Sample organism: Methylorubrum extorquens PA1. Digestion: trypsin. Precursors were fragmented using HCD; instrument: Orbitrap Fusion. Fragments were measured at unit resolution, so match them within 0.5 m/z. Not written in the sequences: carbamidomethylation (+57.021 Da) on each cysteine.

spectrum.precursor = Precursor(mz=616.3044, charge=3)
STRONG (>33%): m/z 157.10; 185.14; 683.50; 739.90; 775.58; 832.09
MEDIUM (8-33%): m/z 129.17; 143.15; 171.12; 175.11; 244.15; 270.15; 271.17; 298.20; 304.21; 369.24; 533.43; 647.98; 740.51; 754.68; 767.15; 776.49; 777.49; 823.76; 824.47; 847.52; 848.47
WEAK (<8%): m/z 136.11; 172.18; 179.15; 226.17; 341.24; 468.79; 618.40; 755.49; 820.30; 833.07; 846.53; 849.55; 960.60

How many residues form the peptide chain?
Residue count: 16.

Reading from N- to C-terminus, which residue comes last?
That is arginine (R).

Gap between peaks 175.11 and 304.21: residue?
gap=129.10; residue=glutamate (E); residue mass=129.04

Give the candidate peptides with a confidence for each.
ALLAIANDESREMEER [near certain, 99%]

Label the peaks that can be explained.
775.58  y13 2+
832.09  y14 2+
683.50  y11 2+
739.90  y12 2+
185.14  b2
157.10  a2 or y1-H2O
298.20  b3
270.15  a3
647.98  y10 2+
304.21  y2
533.43  y8 2+
369.24  b4
175.11  y1
341.24  a4
468.79  y7 2+